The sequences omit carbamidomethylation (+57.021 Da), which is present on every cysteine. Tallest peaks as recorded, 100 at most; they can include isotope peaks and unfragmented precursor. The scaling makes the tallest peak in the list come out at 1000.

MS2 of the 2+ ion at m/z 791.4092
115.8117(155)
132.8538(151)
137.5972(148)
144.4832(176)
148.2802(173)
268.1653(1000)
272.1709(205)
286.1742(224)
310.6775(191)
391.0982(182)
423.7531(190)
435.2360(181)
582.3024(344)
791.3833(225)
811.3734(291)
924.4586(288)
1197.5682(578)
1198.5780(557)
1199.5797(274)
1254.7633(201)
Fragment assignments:
  272.1709 y2 +PR
  435.2360 y3 +Y
  582.3024 y4 +F
  811.3734 y6 +ND
  924.4586 y7 +I
  1197.5682 y9 +CL
  286.1742 b3 +ATL
  268.1653 b3-H2O
  1198.5780 y9 13C
  1199.5797 y9 13C2
Best candidate: ATLVCLINDFYPR
Confidence in the match: 0.99
PTMs: only the fixed ones
Formula: C72H112N18O20S
Matched intensity: 69%
Bond coverage: 7 of 12
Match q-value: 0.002
Neutral mass: 1580.804 Da
Residues the ladder does not order: A1-L3, C5-L6, N8-D9, P12-R13

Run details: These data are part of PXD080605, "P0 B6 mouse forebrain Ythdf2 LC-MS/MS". Conditions of this sample: organism: Mus musculus; strain: C57BL/6; material: forebrain; time: postnatal day 0; genotype: wild type; treatment: IgG control pull-down; extract: co-immunoprecipitation, in-gel digest. Protein digestion was performed with trypsin. Fragmentation was carried out by HCD, with Q Exactive Plus as the instrument.